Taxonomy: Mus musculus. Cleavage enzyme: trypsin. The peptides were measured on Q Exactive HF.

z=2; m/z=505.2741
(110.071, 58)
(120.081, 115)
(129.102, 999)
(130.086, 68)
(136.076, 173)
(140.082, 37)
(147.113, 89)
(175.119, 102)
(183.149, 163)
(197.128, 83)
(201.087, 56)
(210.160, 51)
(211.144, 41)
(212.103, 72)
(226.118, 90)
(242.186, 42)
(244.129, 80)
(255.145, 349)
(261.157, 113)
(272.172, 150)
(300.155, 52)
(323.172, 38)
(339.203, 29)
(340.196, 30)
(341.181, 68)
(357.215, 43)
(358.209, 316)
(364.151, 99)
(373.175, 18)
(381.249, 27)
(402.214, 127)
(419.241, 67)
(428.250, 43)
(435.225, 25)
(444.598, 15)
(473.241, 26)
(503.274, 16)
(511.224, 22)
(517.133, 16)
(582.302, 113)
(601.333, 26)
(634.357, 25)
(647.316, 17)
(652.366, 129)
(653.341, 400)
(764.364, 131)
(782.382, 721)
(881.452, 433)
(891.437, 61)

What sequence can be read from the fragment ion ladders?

The precursor is at m/z 505.2741, its charge is 2+, and its neutral mass is 1008.534 Da.

y ladder, read from the C-terminal end, beginning with water plus a proton (19.018):
y1 175.119: +156.101 = R
y2 272.172: +97.053 = P
y3 419.241: +147.069 = F
y4 582.302: +163.061 = Y
y5 653.341: +71.039 = A
y6 782.382: +129.041 = E
y7 881.452: +99.070 = V
Delta mass, final y ion to intact peptide (MH+): 128.09 = K

b ladder, starting at 1.007 for a proton, read from the N-terminus:
b 357.215: +356.208 = a stretch of undetermined residues
b 428.250: +71.035 = A

The assignment is KVEAYFPR, and calculation gives its mass as 1008.539 Da.

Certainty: fairly high, 90%
Assignments:
y_6 782.382
y_7 881.452
y_5 653.341
y_2-NH3 255.145
imm(Y) 136.076
y_2 272.172
y_3-NH3 402.214
imm(F) 120.081
y_4 582.302
y_1 175.119
int EAY 364.151
y_3 419.241
int EA 201.087
int VEA 300.155
b_2-H2O 210.160
b_4 428.250
b_3 357.215
b_2-NH3 211.144
b_3-H2O 339.203